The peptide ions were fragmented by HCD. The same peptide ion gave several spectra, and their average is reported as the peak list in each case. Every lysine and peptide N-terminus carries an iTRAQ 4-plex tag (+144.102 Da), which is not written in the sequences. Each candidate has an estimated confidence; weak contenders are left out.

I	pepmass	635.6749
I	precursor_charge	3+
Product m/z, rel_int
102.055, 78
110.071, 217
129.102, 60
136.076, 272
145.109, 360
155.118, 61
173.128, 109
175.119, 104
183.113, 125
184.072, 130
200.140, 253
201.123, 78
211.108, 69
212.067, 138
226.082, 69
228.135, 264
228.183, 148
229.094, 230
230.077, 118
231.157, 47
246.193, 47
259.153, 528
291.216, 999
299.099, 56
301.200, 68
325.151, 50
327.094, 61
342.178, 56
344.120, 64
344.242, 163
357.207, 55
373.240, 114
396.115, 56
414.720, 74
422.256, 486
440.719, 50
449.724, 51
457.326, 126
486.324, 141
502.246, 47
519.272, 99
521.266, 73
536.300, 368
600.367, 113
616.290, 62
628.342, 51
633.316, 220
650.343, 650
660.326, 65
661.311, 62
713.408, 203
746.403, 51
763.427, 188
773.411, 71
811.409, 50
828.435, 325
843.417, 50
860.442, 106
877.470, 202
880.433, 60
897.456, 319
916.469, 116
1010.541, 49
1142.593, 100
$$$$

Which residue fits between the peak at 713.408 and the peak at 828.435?
For a gap of 115.027, the match is aspartate (D), with residue mass 115.027.

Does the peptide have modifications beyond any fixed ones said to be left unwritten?
No, none to report.

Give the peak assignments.
y1 = 291.216 | y2 = 422.256 | y3 = 536.300 | y4 = 650.343 | y5 = 763.427 | y6 = 877.470 | b1 = 259.153 | b5 = 713.408 | b6 = 828.435 | b9 = 1142.593 | y3-NH3 = 519.272 | y4-NH3 = 633.316 | y5-NH3 = 746.403 | y6-NH3 = 860.442 | b6-NH3 = 811.409 | b7-H2O = 897.456 | b8-H2O = 1010.541 | a1 = 231.157 | a2 = 344.242 | a3 = 457.326 | internal SL-CO = 173.128 | internal SL-H2O = 183.113 | internal LN-CO = 200.140 | internal SL = 201.123 | internal LN = 228.135 | internal NN = 229.094 | internal ND = 230.077 | internal LNN = 342.178 | internal NND = 344.120 | intact tag = 145.109

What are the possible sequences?
- NILNNDSLNINNMK (firm, 99%)

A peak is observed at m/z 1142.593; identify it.
m/z 1142.593 is due to b9, that is, the first 9 residues (NILNNDSLN), charge 1+.

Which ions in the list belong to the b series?
b1, b5, b6 and b9.

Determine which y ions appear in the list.
y1, y2, y3, y4, y5 and y6.